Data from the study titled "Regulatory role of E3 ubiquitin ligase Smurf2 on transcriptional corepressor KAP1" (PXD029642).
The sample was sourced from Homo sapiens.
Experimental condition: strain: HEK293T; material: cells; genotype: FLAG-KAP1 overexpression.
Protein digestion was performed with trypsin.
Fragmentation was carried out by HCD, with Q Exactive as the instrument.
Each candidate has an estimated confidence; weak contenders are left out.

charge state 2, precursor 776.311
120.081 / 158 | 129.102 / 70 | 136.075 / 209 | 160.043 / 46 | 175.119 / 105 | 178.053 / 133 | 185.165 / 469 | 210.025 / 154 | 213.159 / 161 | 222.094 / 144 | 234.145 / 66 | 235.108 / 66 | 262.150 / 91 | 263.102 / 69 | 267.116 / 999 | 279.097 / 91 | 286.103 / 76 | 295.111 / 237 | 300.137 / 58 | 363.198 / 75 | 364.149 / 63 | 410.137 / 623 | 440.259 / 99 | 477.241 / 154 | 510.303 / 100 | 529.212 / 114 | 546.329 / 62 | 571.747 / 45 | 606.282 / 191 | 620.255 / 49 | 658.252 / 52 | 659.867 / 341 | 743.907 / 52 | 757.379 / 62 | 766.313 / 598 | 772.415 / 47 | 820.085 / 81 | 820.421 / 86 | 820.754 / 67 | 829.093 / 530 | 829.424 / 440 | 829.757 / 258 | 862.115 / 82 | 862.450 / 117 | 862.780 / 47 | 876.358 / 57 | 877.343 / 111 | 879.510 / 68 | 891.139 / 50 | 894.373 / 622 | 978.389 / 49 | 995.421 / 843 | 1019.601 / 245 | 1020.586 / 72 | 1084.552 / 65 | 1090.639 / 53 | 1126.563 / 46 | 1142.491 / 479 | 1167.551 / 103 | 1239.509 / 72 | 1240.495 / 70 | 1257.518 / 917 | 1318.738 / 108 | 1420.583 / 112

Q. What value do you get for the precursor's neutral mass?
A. 1550.607 Da [(m/z − 1.00728) × 2].

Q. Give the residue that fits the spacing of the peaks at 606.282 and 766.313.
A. Here the gap is 160.031, a match for cysteine (C) with carbamidomethylation with its residue mass of 160.031.

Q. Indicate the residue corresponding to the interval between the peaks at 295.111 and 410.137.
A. Gap 115.026: aspartate (D), residue mass 115.027.

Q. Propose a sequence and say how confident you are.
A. MYDFTQC(+57.02)ENTSR
Certainty: near certain, 99%

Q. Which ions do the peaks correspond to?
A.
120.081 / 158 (imm. F) | 129.102 / 70 (unknown) | 136.075 / 209 (imm. Y) | 160.043 / 46 (unknown) | 175.119 / 105 (y1+) | 178.053 / 133 (unknown) | 185.165 / 469 (unknown) | 210.025 / 154 (unknown) | 213.159 / 161 (unknown) | 222.094 / 144 (unknown) | 234.145 / 66 (unknown) | 235.108 / 66 (DF-CO internal) | 262.150 / 91 (y2+) | 263.102 / 69 (DF internal) | 267.116 / 999 (a2+) | 279.097 / 91 (YD internal) | 286.103 / 76 (unknown) | 295.111 / 237 (b2+) | 300.137 / 58 (unknown) | 363.198 / 75 (y3+) | 364.149 / 63 (DFT internal) | 410.137 / 623 (b3+) | 440.259 / 99 (unknown) | 477.241 / 154 (y4+) | 510.303 / 100 (unknown) | 529.212 / 114 (unknown) | 546.329 / 62 (unknown) | 571.747 / 45 (y9++) | 606.282 / 191 (y5+) | 620.255 / 49 (y10-H2O++) | 658.252 / 52 (b5+) | 659.867 / 341 (unknown) | 743.907 / 52 (unknown) | 757.379 / 62 (unknown) | 766.313 / 598 (y6+) | 772.415 / 47 (unknown) | 820.085 / 81 (unknown) | 820.421 / 86 (unknown) | 820.754 / 67 (unknown) | 829.093 / 530 (unknown) | 829.424 / 440 (unknown) | 829.757 / 258 (unknown) | 862.115 / 82 (unknown) | 862.450 / 117 (unknown) | 862.780 / 47 (unknown) | 876.358 / 57 (y7-H2O+) | 877.343 / 111 (y7-NH3+) | 879.510 / 68 (unknown) | 891.139 / 50 (unknown) | 894.373 / 622 (y7+) | 978.389 / 49 (y8-NH3+) | 995.421 / 843 (y8+) | 1019.601 / 245 (unknown) | 1020.586 / 72 (unknown) | 1084.552 / 65 (unknown) | 1090.639 / 53 (unknown) | 1126.563 / 46 (unknown) | 1142.491 / 479 (y9+) | 1167.551 / 103 (unknown) | 1239.509 / 72 (y10-H2O+) | 1240.495 / 70 (y10-NH3+) | 1257.518 / 917 (y10+) | 1318.738 / 108 (unknown) | 1420.583 / 112 (y11+)

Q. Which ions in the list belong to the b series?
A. b2, b3 and b5.